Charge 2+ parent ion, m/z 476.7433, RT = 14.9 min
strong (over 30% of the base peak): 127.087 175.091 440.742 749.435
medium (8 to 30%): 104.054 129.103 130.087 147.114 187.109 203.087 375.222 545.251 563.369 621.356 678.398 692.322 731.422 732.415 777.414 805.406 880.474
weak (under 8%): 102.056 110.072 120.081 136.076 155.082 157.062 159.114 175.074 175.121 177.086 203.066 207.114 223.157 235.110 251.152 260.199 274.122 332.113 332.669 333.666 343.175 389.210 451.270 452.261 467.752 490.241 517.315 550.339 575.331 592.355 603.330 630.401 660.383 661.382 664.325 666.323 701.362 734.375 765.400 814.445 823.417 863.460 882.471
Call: SDEAVYLR, 0.90
Modifications: none | Theoretical neutral mass: 951.4662 Da | Mass error: +6.2 ppm | Intensity explained: 7% | Backbone bonds with an ion: 5 of 7 | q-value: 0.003 | Organism: Acididesulfobacillus acetoxydans | Precursor neutral mass: 951.472 Da
Fragment annotation: 102.056 [Imm-E] | 136.076 [Imm-Y] | 175.074 [a2] | 175.121 [y1] | 203.066 [b2] | 332.113 [b3] | 451.270 [y3] | 550.339 [y4] | 732.415 [y6-H2O]
Another precursor seems to contribute: AMADRFLK, 2+, precursor 476.26. Ions: 147.114 [y1] | 203.087 [b2] | 260.199 [y2] | 274.122 [b3] | 545.251 [b5] | 563.369 [y4] | 678.398 [y5] | 692.322 [b6] | 749.435 [y6] | 805.406 [b7] | 880.474 [y7]

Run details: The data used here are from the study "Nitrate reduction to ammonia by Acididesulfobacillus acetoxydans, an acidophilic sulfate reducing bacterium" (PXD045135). Species of origin: Acididesulfobacillus acetoxydans. The sample: strain: DSM 29876; material: cells; medium: anoxic basal medium with glycerol and yeast extract; time: mid-exponential phase; treatment: nitrate as electron acceptor (20 mM nitrate). For digestion, trypsin was used. Acquisition details: instrument Orbitrap Exploris 480, fragmentation HCD.